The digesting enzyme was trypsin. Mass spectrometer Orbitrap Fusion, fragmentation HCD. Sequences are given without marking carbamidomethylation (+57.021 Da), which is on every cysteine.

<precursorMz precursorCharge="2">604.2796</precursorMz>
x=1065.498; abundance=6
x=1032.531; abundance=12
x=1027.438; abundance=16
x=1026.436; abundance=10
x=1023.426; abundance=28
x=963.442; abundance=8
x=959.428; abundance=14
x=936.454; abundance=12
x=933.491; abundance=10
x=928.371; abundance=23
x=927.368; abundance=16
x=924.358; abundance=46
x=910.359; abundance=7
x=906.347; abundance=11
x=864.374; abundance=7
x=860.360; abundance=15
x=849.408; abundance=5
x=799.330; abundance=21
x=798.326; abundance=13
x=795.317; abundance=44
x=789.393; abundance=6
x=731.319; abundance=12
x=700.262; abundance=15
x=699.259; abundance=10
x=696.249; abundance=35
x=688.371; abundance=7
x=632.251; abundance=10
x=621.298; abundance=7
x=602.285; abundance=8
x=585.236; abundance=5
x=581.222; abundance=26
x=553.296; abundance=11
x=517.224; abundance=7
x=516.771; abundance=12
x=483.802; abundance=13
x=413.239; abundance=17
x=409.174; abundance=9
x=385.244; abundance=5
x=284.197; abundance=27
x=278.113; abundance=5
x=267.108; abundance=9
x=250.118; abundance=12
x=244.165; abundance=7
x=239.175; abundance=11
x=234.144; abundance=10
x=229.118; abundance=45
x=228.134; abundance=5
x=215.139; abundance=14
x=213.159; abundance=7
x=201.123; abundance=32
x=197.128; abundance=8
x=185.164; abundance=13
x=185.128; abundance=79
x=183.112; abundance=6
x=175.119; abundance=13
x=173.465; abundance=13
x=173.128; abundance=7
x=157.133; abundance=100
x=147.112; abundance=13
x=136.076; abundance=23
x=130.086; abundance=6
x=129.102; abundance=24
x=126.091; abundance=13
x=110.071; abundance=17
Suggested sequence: ALVEVDGDM(ox)DK
Assignment confidence: confident, 99%
PTMs: oxidation on M9; Calculated monoisotopic mass: 1206.5438 Da; Matched intensity: 59%; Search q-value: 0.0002; Measured neutral mass: 1206.545 Da
Peak labels:
x=1065.498; abundance=6; id=unknown
x=1032.531; abundance=12; id=unknown
x=1027.438; abundance=16; id=unknown
x=1026.436; abundance=10; id=unknown
x=1023.426; abundance=28; id=y9
x=963.442; abundance=8; id=unknown
x=959.428; abundance=14; id=y9-CH4SO
x=936.454; abundance=12; id=unknown
x=933.491; abundance=10; id=unknown
x=928.371; abundance=23; id=unknown
x=927.368; abundance=16; id=unknown
x=924.358; abundance=46; id=y8
x=910.359; abundance=7; id=unknown
x=906.347; abundance=11; id=y8-H2O
x=864.374; abundance=7; id=unknown
x=860.360; abundance=15; id=y8-CH4SO
x=849.408; abundance=5; id=unknown
x=799.330; abundance=21; id=unknown
x=798.326; abundance=13; id=unknown
x=795.317; abundance=44; id=y7
x=789.393; abundance=6; id=unknown
x=731.319; abundance=12; id=y7-CH4SO
x=700.262; abundance=15; id=unknown
x=699.259; abundance=10; id=unknown
x=696.249; abundance=35; id=y6
x=688.371; abundance=7; id=unknown
x=632.251; abundance=10; id=y6-CH4SO
x=621.298; abundance=7; id=unknown
x=602.285; abundance=8; id=unknown
x=585.236; abundance=5; id=unknown
x=581.222; abundance=26; id=y5
x=553.296; abundance=11; id=unknown
x=517.224; abundance=7; id=y5-CH4SO
x=516.771; abundance=12; id=unknown
x=483.802; abundance=13; id=unknown
x=413.239; abundance=17; id=b4
x=409.174; abundance=9; id=y3
x=385.244; abundance=5; id=a4
x=284.197; abundance=27; id=b3
x=278.113; abundance=5; id=unknown
x=267.108; abundance=9; id=unknown
x=250.118; abundance=12; id=unknown
x=244.165; abundance=7; id=unknown
x=239.175; abundance=11; id=unknown
x=234.144; abundance=10; id=unknown
x=229.118; abundance=45; id=VE internal
x=228.134; abundance=5; id=unknown
x=215.139; abundance=14; id=unknown
x=213.159; abundance=7; id=LV internal
x=201.123; abundance=32; id=VE-CO internal
x=197.128; abundance=8; id=unknown
x=185.164; abundance=13; id=LV-CO internal
x=185.128; abundance=79; id=b2
x=183.112; abundance=6; id=unknown
x=175.119; abundance=13; id=unknown
x=173.465; abundance=13; id=unknown
x=173.128; abundance=7; id=unknown
x=157.133; abundance=100; id=a2
x=147.112; abundance=13; id=y1
x=136.076; abundance=23; id=unknown
x=130.086; abundance=6; id=y1-NH3
x=129.102; abundance=24; id=y1-H2O
x=126.091; abundance=13; id=unknown
x=110.071; abundance=17; id=unknown